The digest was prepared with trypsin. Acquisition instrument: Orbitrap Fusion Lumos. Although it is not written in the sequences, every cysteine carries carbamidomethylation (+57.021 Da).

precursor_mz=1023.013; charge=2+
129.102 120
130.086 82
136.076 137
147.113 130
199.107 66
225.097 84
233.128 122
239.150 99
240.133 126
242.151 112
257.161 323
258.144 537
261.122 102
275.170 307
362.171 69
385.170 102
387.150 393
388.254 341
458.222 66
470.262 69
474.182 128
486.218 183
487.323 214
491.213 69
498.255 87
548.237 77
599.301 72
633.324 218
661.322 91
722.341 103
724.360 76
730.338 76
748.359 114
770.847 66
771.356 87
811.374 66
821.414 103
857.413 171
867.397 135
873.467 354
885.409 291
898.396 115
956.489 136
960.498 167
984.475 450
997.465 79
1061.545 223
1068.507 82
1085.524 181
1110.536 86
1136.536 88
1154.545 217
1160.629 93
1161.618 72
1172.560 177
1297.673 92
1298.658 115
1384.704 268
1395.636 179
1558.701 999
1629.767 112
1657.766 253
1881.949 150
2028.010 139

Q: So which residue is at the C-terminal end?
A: Lysine (K).

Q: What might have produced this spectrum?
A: YPTEGISHVTSPSSDVIQK (prob. 0.99)

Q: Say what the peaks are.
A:
y1-H2O: 129.102
y1-NH3: 130.086
imm. Y: 136.076
y1: 147.113
internal-PT: 199.107
internal-SH: 225.097
a2: 233.128
internal-IQ: 242.151
y2-H2O: 257.161
y2-NH3: 258.144
b2: 261.122
y2: 275.170
b3: 362.171
internal-PTEG: 385.170
internal-PSSD: 387.150
y3: 388.254
internal-PSSDV: 486.218
y4: 487.323
b4: 491.213
internal-PTEGI: 498.255
b5: 548.237
internal-PSSDVI: 599.301
a6: 633.324
b6: 661.322
b14(2+): 722.341
b7-H2O: 730.338
b15-H2O(2+): 770.847
b15-H2O(2+) iso1: 771.356
a8: 857.413
b8-H2O: 867.397
y8: 873.467
b8: 885.409
a9: 956.489
y9: 960.498
b9: 984.475
y10: 1061.545
b10: 1085.524
b11-H2O: 1154.545
b11: 1172.560
y12: 1297.673
y13: 1384.704
b15: 1558.701
a16: 1629.767
b16: 1657.766
y18: 1881.949

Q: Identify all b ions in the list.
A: b2, b3, b4, b5, b6, b8, b9, b10, b11, b14, b15 and b16.